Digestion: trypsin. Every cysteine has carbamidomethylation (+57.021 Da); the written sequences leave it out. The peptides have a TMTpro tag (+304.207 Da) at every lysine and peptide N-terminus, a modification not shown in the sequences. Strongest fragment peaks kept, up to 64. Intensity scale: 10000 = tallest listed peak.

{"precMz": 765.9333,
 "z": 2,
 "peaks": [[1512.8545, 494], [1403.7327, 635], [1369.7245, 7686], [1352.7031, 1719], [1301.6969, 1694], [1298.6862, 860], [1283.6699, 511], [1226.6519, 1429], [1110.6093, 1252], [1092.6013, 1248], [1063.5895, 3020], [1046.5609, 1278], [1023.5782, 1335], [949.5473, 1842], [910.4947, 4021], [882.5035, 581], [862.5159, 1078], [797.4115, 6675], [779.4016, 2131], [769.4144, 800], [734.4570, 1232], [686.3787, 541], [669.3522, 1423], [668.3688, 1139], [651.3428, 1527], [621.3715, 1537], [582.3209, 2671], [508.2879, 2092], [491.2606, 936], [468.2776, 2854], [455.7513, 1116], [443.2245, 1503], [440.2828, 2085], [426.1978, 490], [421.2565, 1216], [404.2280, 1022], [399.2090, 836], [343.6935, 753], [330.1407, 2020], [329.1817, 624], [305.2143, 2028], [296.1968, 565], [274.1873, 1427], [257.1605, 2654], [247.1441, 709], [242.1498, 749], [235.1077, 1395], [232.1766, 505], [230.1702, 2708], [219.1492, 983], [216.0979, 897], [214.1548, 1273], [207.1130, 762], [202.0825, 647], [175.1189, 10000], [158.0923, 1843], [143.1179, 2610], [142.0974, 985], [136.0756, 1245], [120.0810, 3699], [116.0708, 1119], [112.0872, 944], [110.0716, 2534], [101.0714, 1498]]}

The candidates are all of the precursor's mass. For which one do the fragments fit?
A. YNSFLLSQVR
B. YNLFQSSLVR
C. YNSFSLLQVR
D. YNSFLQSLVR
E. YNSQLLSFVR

Choice E (YNSQLLSFVR). Looking at matched b and y ions, we get 8 for A, 6 for B, 8 for C, 8 for D and 16 for E.

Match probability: 99%
Fragment matches:
  101.0714 Imm-Q
  112.0872 Imm-R-NH3
  120.0810 Imm-F
  136.0756 Imm-Y
  158.0923 y1-NH3
  175.1189 y1
  202.0825 internal-NS
  207.1130 internal-SF-CO
  214.1548 internal-QL-CO
  216.0979 internal-SQ
  219.1492 internal-FV-CO
  235.1077 internal-SF
  242.1498 internal-QL
  247.1441 internal-FV
  257.1605 y2-NH3
  274.1873 y2
  305.2143 intact tag
  329.1817 internal-SQL
  330.1407 internal-NSQ
  404.2280 y3-NH3
  421.2565 y3
  440.2828 a1
  443.2245 internal-NSQL
  468.2776 b1
  491.2606 y4-NH3
  508.2879 y4
  582.3209 b2
  621.3715 y5
  651.3428 b3-H2O
  669.3522 b3
  734.4570 y6
  769.4144 a4
  779.4016 b4-H2O
  797.4115 b4
  862.5159 y7
  882.5035 a5
  910.4947 b5
  949.5473 y8
  1023.5782 b6
  1046.5609 y9-NH3
  1063.5895 y9
  1092.6013 b7-H2O
  1110.6093 b7